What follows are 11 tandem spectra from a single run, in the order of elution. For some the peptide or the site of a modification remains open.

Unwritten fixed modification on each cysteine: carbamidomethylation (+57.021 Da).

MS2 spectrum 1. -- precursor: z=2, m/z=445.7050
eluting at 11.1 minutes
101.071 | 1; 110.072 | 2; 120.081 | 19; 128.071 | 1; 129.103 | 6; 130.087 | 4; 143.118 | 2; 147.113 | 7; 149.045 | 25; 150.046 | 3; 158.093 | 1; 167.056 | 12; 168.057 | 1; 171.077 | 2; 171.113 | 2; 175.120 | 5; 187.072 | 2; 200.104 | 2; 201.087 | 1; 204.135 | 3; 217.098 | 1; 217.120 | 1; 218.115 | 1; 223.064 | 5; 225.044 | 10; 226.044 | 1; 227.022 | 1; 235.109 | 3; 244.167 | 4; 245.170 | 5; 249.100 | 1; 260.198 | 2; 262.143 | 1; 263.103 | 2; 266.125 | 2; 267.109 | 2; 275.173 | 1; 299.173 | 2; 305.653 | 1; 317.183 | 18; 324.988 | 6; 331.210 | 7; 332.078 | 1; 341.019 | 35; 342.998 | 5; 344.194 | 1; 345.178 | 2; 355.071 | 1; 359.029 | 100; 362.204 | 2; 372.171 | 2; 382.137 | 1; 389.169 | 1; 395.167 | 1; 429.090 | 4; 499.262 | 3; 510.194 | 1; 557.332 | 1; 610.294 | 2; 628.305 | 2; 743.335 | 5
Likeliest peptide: FDEHQSK
Probability: 90%
Not ruled out: none
Ions assigned: imm Q at 101.071, imm H at 110.072, imm F at 120.081, y(1)-H2O+ at 129.103, y(1)-NH3+ at 130.087, y(1)+ at 147.113, y(2)-NH3+ at 217.120, a(2)+ at 235.109, b(2)+ at 263.103, y(5)-H2O++ at 305.653, y(3)-H2O+ at 344.194, y(3)-NH3+ at 345.178, y(3)+ at 362.204, y(6)++ at 372.171, y(4)+ at 499.262, y(5)-H2O+ at 610.294, y(5)+ at 628.305, y(6)+ at 743.335

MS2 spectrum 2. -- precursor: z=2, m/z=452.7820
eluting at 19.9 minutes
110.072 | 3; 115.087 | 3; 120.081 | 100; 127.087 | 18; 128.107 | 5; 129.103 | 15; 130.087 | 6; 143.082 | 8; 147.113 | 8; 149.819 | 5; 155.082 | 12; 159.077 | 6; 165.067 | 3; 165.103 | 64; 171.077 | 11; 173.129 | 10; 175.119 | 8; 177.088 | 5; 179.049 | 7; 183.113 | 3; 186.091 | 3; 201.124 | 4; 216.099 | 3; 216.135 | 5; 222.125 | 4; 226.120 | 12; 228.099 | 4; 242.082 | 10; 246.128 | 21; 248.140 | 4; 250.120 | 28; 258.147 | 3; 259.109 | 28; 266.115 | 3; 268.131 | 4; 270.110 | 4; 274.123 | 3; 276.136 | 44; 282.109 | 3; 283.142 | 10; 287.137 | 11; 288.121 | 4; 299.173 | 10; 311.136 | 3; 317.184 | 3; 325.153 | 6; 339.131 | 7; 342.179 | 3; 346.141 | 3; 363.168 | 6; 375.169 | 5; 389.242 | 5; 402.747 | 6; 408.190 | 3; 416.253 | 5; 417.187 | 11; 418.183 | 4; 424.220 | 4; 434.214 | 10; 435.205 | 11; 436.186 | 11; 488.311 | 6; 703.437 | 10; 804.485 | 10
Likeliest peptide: VTSKVIEK with an M+1 precursor
Probability: 70%
Not ruled out: none
Ions assigned: y(1)-H2O+ at 129.103, y(1)-NH3+ at 130.087, y(1)+ at 147.113, a(2)+ at 173.129, b(2)-H2O+ at 183.113, b(2)+ at 201.124, y(2)-H2O+ at 258.147, y(3)+ at 389.242, y(7)++ at 402.747, b(4)+ at 416.253, y(4)+ at 488.311, y(6)+ at 703.437, y(7)+ at 804.485

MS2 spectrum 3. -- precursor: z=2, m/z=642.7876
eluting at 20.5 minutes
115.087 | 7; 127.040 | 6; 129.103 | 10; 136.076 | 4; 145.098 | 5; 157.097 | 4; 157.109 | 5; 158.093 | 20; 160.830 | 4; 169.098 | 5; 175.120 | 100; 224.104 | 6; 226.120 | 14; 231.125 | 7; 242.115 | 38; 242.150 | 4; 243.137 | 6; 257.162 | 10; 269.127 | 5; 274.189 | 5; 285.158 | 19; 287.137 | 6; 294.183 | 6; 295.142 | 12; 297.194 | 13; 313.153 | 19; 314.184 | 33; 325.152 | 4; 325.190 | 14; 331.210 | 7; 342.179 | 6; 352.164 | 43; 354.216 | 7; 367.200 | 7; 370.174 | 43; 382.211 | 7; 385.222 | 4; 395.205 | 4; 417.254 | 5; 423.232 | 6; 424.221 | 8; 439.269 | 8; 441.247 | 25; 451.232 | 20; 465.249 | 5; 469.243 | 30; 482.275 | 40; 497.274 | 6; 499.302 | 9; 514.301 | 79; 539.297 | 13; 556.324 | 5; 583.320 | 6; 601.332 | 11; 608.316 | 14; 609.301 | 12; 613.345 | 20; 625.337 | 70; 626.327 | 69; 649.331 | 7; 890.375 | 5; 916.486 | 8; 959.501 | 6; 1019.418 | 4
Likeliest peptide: unidentified

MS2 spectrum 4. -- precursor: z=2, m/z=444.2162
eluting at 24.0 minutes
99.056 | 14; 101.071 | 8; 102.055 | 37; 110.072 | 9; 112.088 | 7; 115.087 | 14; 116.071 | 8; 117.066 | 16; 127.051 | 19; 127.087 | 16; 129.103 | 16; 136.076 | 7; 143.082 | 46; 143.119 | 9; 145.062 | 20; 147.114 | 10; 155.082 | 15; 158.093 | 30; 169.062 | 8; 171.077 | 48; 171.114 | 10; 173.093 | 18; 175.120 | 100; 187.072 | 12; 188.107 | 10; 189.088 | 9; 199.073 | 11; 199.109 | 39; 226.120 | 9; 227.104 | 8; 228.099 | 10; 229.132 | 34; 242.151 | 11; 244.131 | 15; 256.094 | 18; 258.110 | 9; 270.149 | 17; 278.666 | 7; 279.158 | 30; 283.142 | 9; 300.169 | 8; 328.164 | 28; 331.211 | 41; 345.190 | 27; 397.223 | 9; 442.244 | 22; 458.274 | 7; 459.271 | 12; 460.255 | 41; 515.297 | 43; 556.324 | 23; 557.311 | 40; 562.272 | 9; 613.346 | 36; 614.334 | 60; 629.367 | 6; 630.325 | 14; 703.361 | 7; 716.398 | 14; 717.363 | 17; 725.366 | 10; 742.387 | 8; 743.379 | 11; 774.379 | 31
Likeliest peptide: GSEGPQ[Deamidated]GVR
Probability: 90%
Not ruled out: none
Ions assigned: imm E at 102.055, imm R-NH3 at 112.088, a(2)+ at 117.066, b(2)-H2O+ at 127.051, b(2)+ at 145.062, y(1)-NH3+ at 158.093, y(1)+ at 175.120, b(3)-H2O+ at 256.094, y(5)++ at 279.158, y(3)+ at 331.211, y(4)-H2O+ at 442.244, y(4)+ at 460.255, y(5)+ at 557.311, y(6)+ at 614.334, y(7)-H2O+ at 725.366, y(7)+ at 743.379

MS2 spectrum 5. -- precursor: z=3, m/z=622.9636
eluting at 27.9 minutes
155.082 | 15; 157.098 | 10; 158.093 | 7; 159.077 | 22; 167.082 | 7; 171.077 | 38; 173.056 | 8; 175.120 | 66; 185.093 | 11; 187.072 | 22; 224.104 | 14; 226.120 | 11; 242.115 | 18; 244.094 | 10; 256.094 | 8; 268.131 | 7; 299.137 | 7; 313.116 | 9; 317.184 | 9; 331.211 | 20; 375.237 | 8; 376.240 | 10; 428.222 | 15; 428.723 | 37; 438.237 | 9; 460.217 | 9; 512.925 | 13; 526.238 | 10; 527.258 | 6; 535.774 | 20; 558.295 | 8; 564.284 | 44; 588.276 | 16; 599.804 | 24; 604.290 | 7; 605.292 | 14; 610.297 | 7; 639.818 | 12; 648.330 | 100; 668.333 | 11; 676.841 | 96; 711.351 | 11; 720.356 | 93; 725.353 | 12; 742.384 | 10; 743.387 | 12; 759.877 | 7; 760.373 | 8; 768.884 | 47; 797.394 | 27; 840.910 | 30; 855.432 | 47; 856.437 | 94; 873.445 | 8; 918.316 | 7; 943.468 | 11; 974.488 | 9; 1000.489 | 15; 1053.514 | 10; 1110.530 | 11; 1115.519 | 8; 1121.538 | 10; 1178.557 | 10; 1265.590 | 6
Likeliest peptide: GESGPSGPAGPTGARGAP[Oxidation]GDR
Probability: 70%
Not ruled out: none
Ions assigned: int(GP) at 155.082, int(PS-CO) at 157.098, y(1)-NH3+ at 158.093, a(2)+ at 159.077, int(PS-H2O) at 167.082, int(P[Oxidation]G) at 171.077, int(GD) at 173.056, y(1)+ at 175.120, int(PS) at 185.093, b(2)+ at 187.072, int(SGP-H2O) at 224.104, int(GPA) at 226.120, int(SGP) at 242.115, b(3)-H2O+ at 256.094, int(GPSG) at 299.137, b(4)-H2O+ at 313.116, y(4)+ at 460.217, y(11)-NH3++ at 527.258, y(11)++ at 535.774, y(12)++ at 564.284, y(6)+ at 588.276, y(13)++ at 599.804, y(14)-NH3++ at 639.818, y(14)++ at 648.330, y(15)-NH3++ at 668.333, y(15)++ at 676.841, y(16)-H2O++ at 711.351, y(16)++ at 720.356, y(17)-H2O++ at 759.877, y(17)-NH3++ at 760.373, y(17)++ at 768.884, y(18)++ at 797.394, y(19)++ at 840.910, y(11)-NH3+ at 1053.514, y(12)-NH3+ at 1110.530

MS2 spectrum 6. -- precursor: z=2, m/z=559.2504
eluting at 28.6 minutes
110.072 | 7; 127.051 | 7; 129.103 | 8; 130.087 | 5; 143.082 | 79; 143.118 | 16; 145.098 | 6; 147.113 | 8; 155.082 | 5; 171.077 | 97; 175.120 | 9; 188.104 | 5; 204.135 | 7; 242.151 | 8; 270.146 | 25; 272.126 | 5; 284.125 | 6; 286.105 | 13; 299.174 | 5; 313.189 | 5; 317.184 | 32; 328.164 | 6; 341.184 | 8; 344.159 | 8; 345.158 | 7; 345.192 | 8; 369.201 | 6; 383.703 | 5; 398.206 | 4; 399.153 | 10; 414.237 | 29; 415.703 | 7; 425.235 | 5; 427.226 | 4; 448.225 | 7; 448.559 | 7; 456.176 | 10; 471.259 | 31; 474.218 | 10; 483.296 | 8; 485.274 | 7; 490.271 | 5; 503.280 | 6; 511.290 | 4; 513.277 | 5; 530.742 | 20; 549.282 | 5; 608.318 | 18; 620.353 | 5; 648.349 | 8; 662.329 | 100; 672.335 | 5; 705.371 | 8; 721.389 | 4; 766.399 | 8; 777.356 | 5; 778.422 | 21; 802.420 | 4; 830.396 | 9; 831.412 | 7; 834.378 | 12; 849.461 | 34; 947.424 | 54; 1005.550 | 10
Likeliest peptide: GP[Oxidation]P[Oxidation]GDP[Oxidation]GFP[Oxidation]GR
Probability: 75%
Not ruled out: none
Ions assigned: a(2)+ at 143.082, b(2)+ at 171.077, y(1)+ at 175.120, b(3)+ at 284.125, int(P[Oxidation]GD) at 286.105, y(3)-NH3+ at 328.164, y(3)+ at 345.192, int(P[Oxidation]P[Oxidation]GD) at 399.153, b(5)+ at 456.176, y(9)++ at 474.218, y(10)++ at 530.742, y(5)+ at 549.282, y(6)+ at 662.329, y(7)+ at 777.356, y(8)+ at 834.378, y(9)+ at 947.424

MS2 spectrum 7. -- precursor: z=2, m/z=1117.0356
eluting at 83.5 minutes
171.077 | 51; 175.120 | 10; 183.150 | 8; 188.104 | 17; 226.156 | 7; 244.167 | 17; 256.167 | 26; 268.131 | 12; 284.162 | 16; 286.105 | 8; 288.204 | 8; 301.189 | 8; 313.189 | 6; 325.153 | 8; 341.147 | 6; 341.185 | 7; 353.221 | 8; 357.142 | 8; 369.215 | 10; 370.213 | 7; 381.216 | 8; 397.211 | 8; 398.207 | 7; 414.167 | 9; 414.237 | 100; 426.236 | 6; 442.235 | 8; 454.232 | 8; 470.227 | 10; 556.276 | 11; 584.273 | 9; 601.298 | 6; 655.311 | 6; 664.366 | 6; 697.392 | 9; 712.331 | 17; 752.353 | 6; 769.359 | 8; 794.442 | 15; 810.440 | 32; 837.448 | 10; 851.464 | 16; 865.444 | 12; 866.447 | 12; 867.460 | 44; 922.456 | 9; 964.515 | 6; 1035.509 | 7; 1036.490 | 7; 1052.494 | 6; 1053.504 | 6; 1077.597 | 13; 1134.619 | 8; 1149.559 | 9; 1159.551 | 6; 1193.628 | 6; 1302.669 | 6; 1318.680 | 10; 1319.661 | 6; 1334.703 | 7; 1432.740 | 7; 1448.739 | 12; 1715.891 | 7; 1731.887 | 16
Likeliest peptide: GEPGITGLPGEKGM[Oxidation]AGGHGPDGPK with an M+1 precursor
Probability: 20%
Not ruled out: GEP[Oxidation]GITGLPGEKGMAGGHGPDGPK with an M+1 precursor (15%); GEPGITGLP[Oxidation]GEKGMAGGHGPDGPK with an M+1 precursor (15%); GEPGITGLPGEKGMAGGHGP[Oxidation]DGPK with an M+1 precursor (5%)
These differ only in where the modification sits.
Ions assigned, taking the likeliest candidate: y(2)-H2O+ at 226.156, y(2)+ at 244.167, y(3)-NH3+ at 284.162, y(3)+ at 301.189, b(4)+ at 341.147, y(4)-H2O+ at 398.207, a(5)+ at 426.236, b(5)+ at 454.232, b(13)+ at 1193.628

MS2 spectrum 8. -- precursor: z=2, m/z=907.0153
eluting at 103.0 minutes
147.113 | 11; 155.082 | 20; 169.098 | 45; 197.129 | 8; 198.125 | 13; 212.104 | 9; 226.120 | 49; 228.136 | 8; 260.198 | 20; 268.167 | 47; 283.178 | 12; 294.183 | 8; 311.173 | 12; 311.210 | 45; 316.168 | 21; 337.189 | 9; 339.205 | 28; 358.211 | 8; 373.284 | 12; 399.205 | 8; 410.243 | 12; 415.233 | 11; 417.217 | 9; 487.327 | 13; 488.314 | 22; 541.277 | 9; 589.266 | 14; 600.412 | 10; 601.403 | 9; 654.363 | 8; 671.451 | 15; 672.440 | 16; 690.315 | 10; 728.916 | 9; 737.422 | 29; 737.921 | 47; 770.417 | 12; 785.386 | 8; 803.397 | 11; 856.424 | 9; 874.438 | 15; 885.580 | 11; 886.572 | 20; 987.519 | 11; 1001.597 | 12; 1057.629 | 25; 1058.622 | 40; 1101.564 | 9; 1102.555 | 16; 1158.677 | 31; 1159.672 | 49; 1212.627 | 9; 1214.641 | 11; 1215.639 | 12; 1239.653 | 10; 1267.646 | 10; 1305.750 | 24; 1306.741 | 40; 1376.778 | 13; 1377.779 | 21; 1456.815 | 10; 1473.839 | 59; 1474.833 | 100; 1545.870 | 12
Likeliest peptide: IGPAPAFTGDTIALN[Deamidated]IIK
Probability: 95%
Not ruled out: none
Ions assigned: y(1)+ at 147.113, int(GP) at 155.082, int(PA) at 169.098, int(GPA) at 226.120, y(2)+ at 260.198, b(3)+ at 268.167, a(4)+ at 311.210, int(PAF) at 316.168, int(PAPA) at 337.189, b(4)+ at 339.205, y(3)+ at 373.284, int(PAFT) at 417.217, y(4)+ at 488.314, int(PAFTGD) at 589.266, y(5)+ at 601.403, b(7)+ at 654.363, y(6)+ at 672.440, y(14)-H2O++ at 728.916, y(14)++ at 737.921, y(8)+ at 886.572, y(9)+ at 1001.597, y(10)+ at 1058.622, y(11)+ at 1159.672, b(13)+ at 1212.627, y(12)+ at 1306.741, y(13)+ at 1377.779, y(14)-H2O+ at 1456.815, y(14)+ at 1474.833, y(15)+ at 1545.870

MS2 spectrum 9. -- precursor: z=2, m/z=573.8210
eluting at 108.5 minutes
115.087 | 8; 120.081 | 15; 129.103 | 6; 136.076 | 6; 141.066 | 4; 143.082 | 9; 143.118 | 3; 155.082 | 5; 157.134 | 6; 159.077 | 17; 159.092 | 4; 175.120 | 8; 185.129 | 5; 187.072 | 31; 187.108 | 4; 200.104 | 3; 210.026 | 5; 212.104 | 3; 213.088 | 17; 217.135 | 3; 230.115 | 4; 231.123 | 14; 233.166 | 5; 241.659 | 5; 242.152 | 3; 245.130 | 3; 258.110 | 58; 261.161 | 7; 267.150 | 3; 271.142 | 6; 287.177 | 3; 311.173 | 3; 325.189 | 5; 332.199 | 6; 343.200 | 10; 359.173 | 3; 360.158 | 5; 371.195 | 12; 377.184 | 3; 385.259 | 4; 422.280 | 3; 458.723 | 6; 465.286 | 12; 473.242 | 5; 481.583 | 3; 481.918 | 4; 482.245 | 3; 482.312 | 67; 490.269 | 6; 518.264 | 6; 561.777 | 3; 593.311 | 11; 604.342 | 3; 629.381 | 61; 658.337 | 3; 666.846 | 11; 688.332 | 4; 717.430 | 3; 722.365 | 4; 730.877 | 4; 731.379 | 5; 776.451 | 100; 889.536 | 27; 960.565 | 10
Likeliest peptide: DAALFFPPLR
Probability: 99%
Not ruled out: none
Ions assigned: int(AA-CO) at 115.087, imm F at 120.081, int(AA) at 143.082, int(AL-CO) at 157.134, a(2)+ at 159.077, y(1)+ at 175.120, int(AL) at 185.129, b(2)+ at 187.072, int(FP-CO) at 217.135, a(3)+ at 230.115, int(LF-CO) at 233.166, int(FP) at 245.130, b(3)+ at 258.110, int(LF) at 261.161, int(ALF) at 332.199, a(4)+ at 343.200, b(4)+ at 371.195, y(3)+ at 385.259, y(4)-NH3+ at 465.286, y(4)+ at 482.312, a(5)+ at 490.269, b(5)+ at 518.264, y(5)+ at 629.381, y(6)+ at 776.451, y(7)+ at 889.536, y(8)+ at 960.565

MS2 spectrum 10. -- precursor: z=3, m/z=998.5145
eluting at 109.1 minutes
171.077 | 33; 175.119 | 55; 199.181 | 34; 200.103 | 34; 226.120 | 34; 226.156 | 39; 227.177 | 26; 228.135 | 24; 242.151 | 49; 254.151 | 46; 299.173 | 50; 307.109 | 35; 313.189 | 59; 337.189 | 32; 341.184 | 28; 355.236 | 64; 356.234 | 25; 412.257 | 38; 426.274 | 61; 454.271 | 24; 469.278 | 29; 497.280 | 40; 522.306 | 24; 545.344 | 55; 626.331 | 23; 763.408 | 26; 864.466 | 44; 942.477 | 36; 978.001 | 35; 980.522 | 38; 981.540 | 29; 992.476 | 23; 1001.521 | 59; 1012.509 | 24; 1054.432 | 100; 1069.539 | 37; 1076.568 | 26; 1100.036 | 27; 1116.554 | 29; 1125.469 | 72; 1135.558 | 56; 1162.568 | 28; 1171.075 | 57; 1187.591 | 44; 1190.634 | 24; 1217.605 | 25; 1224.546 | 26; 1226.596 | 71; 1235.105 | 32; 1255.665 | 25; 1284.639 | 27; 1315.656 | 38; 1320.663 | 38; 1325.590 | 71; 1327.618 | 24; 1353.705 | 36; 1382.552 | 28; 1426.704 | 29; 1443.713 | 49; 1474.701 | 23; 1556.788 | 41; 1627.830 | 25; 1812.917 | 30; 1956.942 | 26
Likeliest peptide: ILQAVQAAEDAAGQALQQADHTW[Dioxidation]ATVVR
Probability: 90%
Not ruled out: none
Ions assigned: y(1)+ at 175.119, a(2)+ at 199.181, int(QA) at 200.103, b(2)+ at 227.177, int(VQ) at 228.135, int(LQ) at 242.151, int(QAV) at 299.173, int(LQA) at 313.189, b(3)+ at 355.236, y(3)-NH3+ at 356.234, int(LQAV) at 412.257, b(4)+ at 426.274, y(5)+ at 545.344, y(6)+ at 763.408, y(7)+ at 864.466, y(17)++ at 942.477, y(18)++ at 978.001, y(8)+ at 1001.521, y(20)++ at 1100.036, y(9)+ at 1116.554, y(21)++ at 1135.558, y(22)-NH3++ at 1162.568, y(22)++ at 1171.075, y(10)+ at 1187.591, y(23)-NH3++ at 1226.596, y(23)++ at 1235.105, y(24)++ at 1284.639, y(11)+ at 1315.656, y(12)-NH3+ at 1426.704, y(12)+ at 1443.713, y(13)+ at 1556.788, y(14)+ at 1627.830, y(16)+ at 1812.917

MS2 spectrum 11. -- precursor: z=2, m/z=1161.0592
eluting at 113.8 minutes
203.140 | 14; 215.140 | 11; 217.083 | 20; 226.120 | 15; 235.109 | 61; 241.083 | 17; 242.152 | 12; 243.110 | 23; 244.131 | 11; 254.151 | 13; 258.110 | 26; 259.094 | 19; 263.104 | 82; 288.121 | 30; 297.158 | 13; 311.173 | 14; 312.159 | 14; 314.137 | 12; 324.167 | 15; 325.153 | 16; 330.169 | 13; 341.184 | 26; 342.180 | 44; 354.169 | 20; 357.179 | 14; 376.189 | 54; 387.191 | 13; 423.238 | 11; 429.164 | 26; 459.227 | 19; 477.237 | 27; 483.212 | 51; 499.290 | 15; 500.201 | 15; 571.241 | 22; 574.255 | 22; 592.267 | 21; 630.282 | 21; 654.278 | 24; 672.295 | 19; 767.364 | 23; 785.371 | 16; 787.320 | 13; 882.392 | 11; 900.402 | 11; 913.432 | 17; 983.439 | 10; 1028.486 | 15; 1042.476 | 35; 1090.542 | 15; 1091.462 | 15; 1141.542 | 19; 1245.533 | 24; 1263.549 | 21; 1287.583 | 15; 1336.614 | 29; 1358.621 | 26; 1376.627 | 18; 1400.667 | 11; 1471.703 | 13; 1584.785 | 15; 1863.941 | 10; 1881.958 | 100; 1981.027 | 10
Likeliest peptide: DFLTDPDTDAATIQEVSEAVLA
Probability: 90%
Not ruled out: none
Ions assigned: y(2)+ at 203.140, int(AAT-H2O) at 226.120, a(2)+ at 235.109, int(AAT) at 244.131, int(DAA) at 258.110, b(2)+ at 263.104, int(TDA) at 288.121, int(LTD-H2O) at 312.159, int(TDP) at 314.137, int(LTD) at 330.169, int(QEV) at 357.179, b(3)+ at 376.189, int(VSEA) at 387.191, int(TDPD) at 429.164, b(4)-H2O+ at 459.227, b(4)+ at 477.237, int(PDTDA) at 500.201, int(PDTDAA) at 571.241, b(5)-H2O+ at 574.255, b(5)+ at 592.267, b(10)+ at 1091.462, b(12)-H2O+ at 1245.533, b(12)+ at 1263.549, b(13)-H2O+ at 1358.621, b(13)+ at 1376.627

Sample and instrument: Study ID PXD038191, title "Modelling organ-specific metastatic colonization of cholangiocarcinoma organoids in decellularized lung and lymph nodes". The sample originates from Homo sapiens. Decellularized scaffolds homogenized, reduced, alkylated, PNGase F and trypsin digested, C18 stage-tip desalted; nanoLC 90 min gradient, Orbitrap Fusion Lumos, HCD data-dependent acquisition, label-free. Experimental condition: material: decellularized lung tissue. Peptides were generated by digestion with trypsin. MS2 spectra: HCD, acquired on Orbitrap Fusion Lumos.